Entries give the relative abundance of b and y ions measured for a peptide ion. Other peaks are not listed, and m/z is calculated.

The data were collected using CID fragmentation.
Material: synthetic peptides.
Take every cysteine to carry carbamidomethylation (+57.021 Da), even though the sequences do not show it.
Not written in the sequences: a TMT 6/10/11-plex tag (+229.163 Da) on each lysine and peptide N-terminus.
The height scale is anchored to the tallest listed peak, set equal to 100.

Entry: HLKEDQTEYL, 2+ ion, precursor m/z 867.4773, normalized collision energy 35
367.229 [7] b1
480.313 [4] b2
541.324 [66] b5²⁺
605.353 [16] b6²⁺
653.314 [3] y5
655.877 [18] b7²⁺
720.398 [100] b8²⁺
801.930 [95] b9²⁺
837.571 [5] b3
966.614 [4] b4
1081.641 [24] b5
1209.699 [2] b6
1254.641 [8] y8
1367.726 [8] y9
1439.789 [1] b8

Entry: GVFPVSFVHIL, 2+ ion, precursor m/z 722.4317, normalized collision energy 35
245.186 [1] y2
287.192 [5] b1
358.211 [3] y6²⁺
382.245 [45] y3
386.260 [9] b2
407.745 [1] y7²⁺
456.271 [1] y8²⁺
481.313 [11] y4
529.805 [2] y9²⁺
533.328 [35] b3
579.340 [2] y10²⁺
628.382 [11] y5
630.381 [8] b4
656.884 [65] b10²⁺
715.414 [34] y6
729.450 [7] b5
816.482 [13] b6
911.535 [12] y8
963.550 [26] b7
1058.603 [2] y9
1062.619 [100] b8
1199.677 [4] b9

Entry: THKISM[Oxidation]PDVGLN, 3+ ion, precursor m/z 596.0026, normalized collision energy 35
246.145 [2] y2
303.166 [3] y3
402.235 [3] y4
413.271 [4] b3²⁺
468.277 [2] b2
469.813 [8] b4²⁺
513.329 [13] b5²⁺
517.262 [3] y5
614.314 [10] y6
635.373 [2] b7²⁺
692.887 [37] b8²⁺
728.395 [2] y11²⁺
742.421 [55] b9²⁺
761.350 [4] y7
770.932 [100] b10²⁺
827.474 [53] b11²⁺
848.382 [4] y8
961.466 [2] y9
1025.651 [1] b5

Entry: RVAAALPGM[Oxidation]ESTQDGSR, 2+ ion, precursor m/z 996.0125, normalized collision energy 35
319.172 [44] y3
750.338 [33] y7
811.535 [11] b6
879.380 [11] y8
908.957 [11] b16²⁺
1241.687 [11] b10
1672.853 [100] b14

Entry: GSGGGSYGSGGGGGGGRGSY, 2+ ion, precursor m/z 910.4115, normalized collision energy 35
287.192 [8] b1
374.224 [13] b2
431.245 [13] b3
482.236 [7] y4
488.267 [20] b4
539.257 [7] y5
545.288 [25] b5
596.279 [8] y6
632.320 [48] b6
653.300 [11] y7
710.322 [11] y8
723.803 [2] y18²⁺
747.848 [100] b17²⁺
767.343 [63] y9
776.359 [17] b18²⁺
795.383 [59] b7
819.875 [69] b19²⁺
824.365 [25] y10
852.405 [49] b8
881.386 [35] y11
939.437 [43] b9
968.418 [28] y12
996.458 [30] b10
1025.439 [70] y13
1053.480 [36] b11
1110.501 [31] b12
1167.523 [26] b13
1188.503 [33] y14
1224.544 [23] b14
1275.535 [15] y15
1281.566 [18] b15
1332.556 [12] y16
1338.587 [16] b16
1389.578 [16] y17
1446.599 [26] y18
1533.631 [18] y19

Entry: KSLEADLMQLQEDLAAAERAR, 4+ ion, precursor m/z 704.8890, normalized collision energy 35
201.632 [3] y3²⁺
246.156 [3] y2
266.154 [2] y4²⁺
286.503 [1] y8³⁺
294.218 [4] b1²⁺
337.191 [4] y6²⁺
337.734 [5] b2²⁺
372.709 [4] y7²⁺
394.276 [6] b3²⁺
402.257 [6] y3
429.251 [44] y8²⁺
458.797 [28] b4²⁺
486.765 [16] y9²⁺
494.316 [7] b5²⁺
531.300 [2] y4
534.607 [2] y14³⁺
551.286 [11] y10²⁺
551.829 [100] b6²⁺
587.428 [8] b1
602.337 [4] y5
608.371 [54] b7²⁺
615.315 [73] y11²⁺
634.323 [6] y17³⁺
671.857 [9] y12²⁺
673.374 [40] y6
674.460 [35] b2
677.337 [17] y18³⁺
735.887 [7] y13²⁺
737.921 [98] b9²⁺
744.411 [4] y7
787.544 [4] b3
794.463 [35] b10²⁺
801.407 [21] y14²⁺
857.495 [50] y8
858.492 [75] b11²⁺
881.479 [30] b20³⁺
915.462 [14] y16²⁺
916.587 [10] b4
923.013 [2] b12²⁺
950.981 [25] y17²⁺
972.522 [5] y9
980.527 [35] b13²⁺
987.624 [2] b5
1015.502 [13] y18²⁺
1037.069 [4] b14²⁺
1072.044 [8] y19²⁺
1101.565 [2] y10
1102.651 [4] b6
1108.106 [3] b16²⁺
1115.560 [7] y20²⁺
1143.624 [3] b17²⁺
1208.146 [11] b18²⁺
1215.735 [2] b7
1229.623 [1] y11
1346.775 [3] b8
1587.918 [2] b10

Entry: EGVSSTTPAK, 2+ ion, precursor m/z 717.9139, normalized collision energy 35
359.213 [20] b1
376.276 [36] y1
416.234 [18] b2
417.250 [3] y6²⁺
447.313 [10] y2
515.303 [31] b3
538.811 [1] y9²⁺
544.366 [100] y3
602.335 [20] b4
645.413 [26] y4
689.367 [18] b5
746.461 [18] y5
790.414 [17] b6
833.493 [21] y6
891.462 [34] b7
920.525 [68] y7
1019.593 [3] y8
1059.552 [8] b9
1076.615 [30] y9

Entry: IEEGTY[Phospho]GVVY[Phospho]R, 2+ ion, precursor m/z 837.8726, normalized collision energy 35
343.254 [43] b1
418.149 [37] y2
458.672 [5] y6²⁺
472.297 [83] b2
517.217 [34] y3
537.706 [3] y8²⁺
601.339 [100] b3
602.228 [27] y9²⁺
616.285 [9] y4
658.361 [14] b4
673.307 [35] y5
759.409 [50] b5
916.337 [15] y6
1002.438 [25] b6
1017.384 [13] y7
1059.460 [16] b7
1074.406 [85] y8
1158.528 [36] b8
1203.448 [14] y9
1257.597 [56] b9
1332.491 [8] y10
1500.626 [38] b10

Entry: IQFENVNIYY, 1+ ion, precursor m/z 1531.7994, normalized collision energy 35
471.313 [4] b2
618.381 [6] b3
747.424 [19] b4
861.467 [37] b5
960.535 [47] b6
1074.578 [73] b7
1187.662 [100] b8
1189.552 [3] y9
1350.725 [66] b9

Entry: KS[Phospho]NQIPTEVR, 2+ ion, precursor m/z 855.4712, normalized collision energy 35
274.187 [15] y2
403.230 [2] y3
478.762 [2] y8²⁺
555.310 [1] b5²⁺
562.261 [2] y9²⁺
587.428 [17] b1
601.330 [100] y5
603.836 [2] b6²⁺
714.414 [20] y6
718.881 [2] b8²⁺
754.426 [1] b2
768.415 [7] b9²⁺
842.473 [3] y7
868.469 [2] b3
956.516 [31] y8
996.528 [12] b4
1109.612 [66] b5
1123.514 [6] y9
1206.665 [1] b6
1436.755 [13] b8
1535.823 [7] b9

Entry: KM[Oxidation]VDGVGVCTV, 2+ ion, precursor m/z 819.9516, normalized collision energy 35
379.165 [21] y3
552.828 [21] b6²⁺
581.339 [36] b7²⁺
587.428 [14] b1
630.873 [57] b8²⁺
691.344 [57] y7
710.888 [79] b9²⁺
761.412 [50] b10²⁺
948.559 [100] b4
1104.649 [21] b6
1161.670 [7] b7
1260.739 [29] b8

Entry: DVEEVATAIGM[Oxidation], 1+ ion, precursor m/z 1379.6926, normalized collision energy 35
444.266 [2] b2
573.308 [8] b3
702.351 [23] b4
801.419 [34] b5
872.456 [37] b6
973.504 [31] b7
1044.541 [55] b8
1157.625 [100] b9
1214.647 [28] b10

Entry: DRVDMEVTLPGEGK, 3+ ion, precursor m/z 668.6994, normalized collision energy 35
345.197 [6] b1
358.711 [34] y5²⁺
376.276 [9] y1
415.253 [3] y6²⁺
423.721 [1] b5²⁺
433.297 [16] y2
488.242 [11] b6²⁺
537.776 [11] b7²⁺
562.340 [9] y3
579.832 [32] y9²⁺
588.300 [42] b8²⁺
619.361 [21] y4
644.842 [56] b9²⁺
645.352 [42] y10²⁺
693.368 [7] b10²⁺
702.866 [1] y11²⁺
715.394 [8] b4
716.414 [100] y5
721.879 [4] b11²⁺
752.400 [1] y12²⁺
786.400 [11] b12²⁺
814.911 [4] b13²⁺
829.498 [8] y6
830.451 [7] y13²⁺
846.434 [3] b5
930.546 [4] y7
975.477 [2] b6
1029.614 [2] y8
1074.545 [3] b7
1158.657 [3] y9
1175.593 [5] b8
1288.677 [11] b9
1289.697 [10] y10